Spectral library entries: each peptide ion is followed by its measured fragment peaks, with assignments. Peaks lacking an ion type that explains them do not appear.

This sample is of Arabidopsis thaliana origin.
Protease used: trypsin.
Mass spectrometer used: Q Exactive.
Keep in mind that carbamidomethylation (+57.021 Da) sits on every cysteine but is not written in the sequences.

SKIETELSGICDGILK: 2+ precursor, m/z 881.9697
129.1030: 100 y1-18
130.0870: 11 y1-17
147.1130: 18 y1
171.1140: 6 internal GI
198.1250: 14 b2-18
199.1080: 5 b2-17
215.1400: 6 internal IE-28
216.1350: 81 b2
242.1870: 5 y2-18
243.1350: 10 internal IE
260.1980: 31 y2
311.2090: 32 b3-18
329.2200: 46 b3
333.0890: 5 internal CDG
344.1830: 8 internal IET
371.2320: 5 internal KIE
399.2250: 12 internal DGIL
418.1760: 5 internal SGIC
430.3060: 43 y4
440.2510: 9 b4-18
446.1730: 6 internal GICD
458.2630: 24 b4
473.2260: 8 internal IETE
541.3040: 9 b5-18
545.3330: 15 y5
670.3430: 9 b6-18
688.3540: 16 b6
705.3640: 36 y6
783.4320: 10 b7-18
801.4420: 15 b7
818.4460: 10 y7
870.4620: 5 b8-18
872.9690: 12 p-18(2+)
875.4700: 46 y8
888.4720: 8 b8
945.4860: 7 b9
962.5020: 76 y9
1058.5720: 9 b10
1075.5861: 53 y10
1186.6121: 7 y11-18
1204.6310: 33 y11
1305.6790: 52 y12
1390.6570: 10 b13
1416.7070: 14 y13-18
1434.7200: 59 y13
1503.7400: 8 b14
1547.8110: 36 y14
Confidence in the match: confident

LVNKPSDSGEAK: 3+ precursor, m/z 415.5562
129.1030: 100 y1-18
130.0870: 26 y1-17
147.1140: 32 y1
185.1660: 46 a2
201.1250: 15 y2-17
213.1610: 6 b2
218.1520: 14 y2
300.1210: 5 internal PSD
404.2160: 5 y4
459.7320: 5 y9(2+)
491.2480: 16 y5
573.2180: 10 internal PSDSGE
606.2750: 6 y6
693.3070: 9 y7
772.3510: 9 y8-18
790.3620: 88 y8
918.4600: 6 y9
Confidence in the match: confident

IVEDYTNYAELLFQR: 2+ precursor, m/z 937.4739
120.0820: 33 imm(F)
136.0770: 37 imm(Y)
175.1200: 36 y1
185.1660: 100 a2
201.1250: 14 internal VE-28
213.1610: 65 b2
215.1400: 12 internal EL-28
229.1190: 15 internal VE
243.1350: 11 internal EL
303.1780: 18 y2
342.2060: 8 b3
344.1490: 19 internal VED
408.1430: 10 internal EDY
450.2500: 47 y3
457.2330: 20 b4
563.3340: 39 y4
676.4220: 39 y5
805.4620: 47 y6
876.5010: 85 y7
1039.5649: 54 y8
1153.6080: 64 y9
1254.6560: 79 y10
1417.7180: 34 y11
1532.7510: 34 y12
1643.7880: 8 y13-18
1644.7791: 12 y13-17
1661.7950: 38 y13
Confidence in the match: confident

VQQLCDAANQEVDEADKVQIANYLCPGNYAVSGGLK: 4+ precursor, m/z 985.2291
129.1030: 5 y1-18
133.0440: 9 imm(C(cam))
136.0770: 27 imm(Y)
186.0890: 3 internal AN
211.1090: 4 b2-17
228.1360: 19 b2
250.1190: 5 internal NY-28
269.1260: 5 internal PGN
278.1160: 4 internal NY
349.1540: 5 internal ANY
356.1950: 15 b3
374.2400: 4 y4
391.2010: 3 internal NYL
451.2690: 5 b4-18
461.2740: 16 y5
469.2760: 7 b4
503.2300: 3 internal PGNYA
531.7860: 23 y11(2+)
560.3420: 9 y6
603.2950: 4 y12-17(2+)
611.8000: 12 y12(2+)
629.3050: 6 b5
631.3850: 12 y7
744.3400: 4 b6
794.4500: 7 y8
815.3760: 5 b7
886.4130: 8 b8
908.4910: 6 y9
965.5130: 13 y10
1045.5520: 4 y11-17
1062.5649: 100 y11
1071.4930: 6 b19(2+)
1205.5820: 5 y12-17
1222.5950: 39 y12
1257.5710: 3 b11
1335.6810: 12 y13
Confidence in the match: confident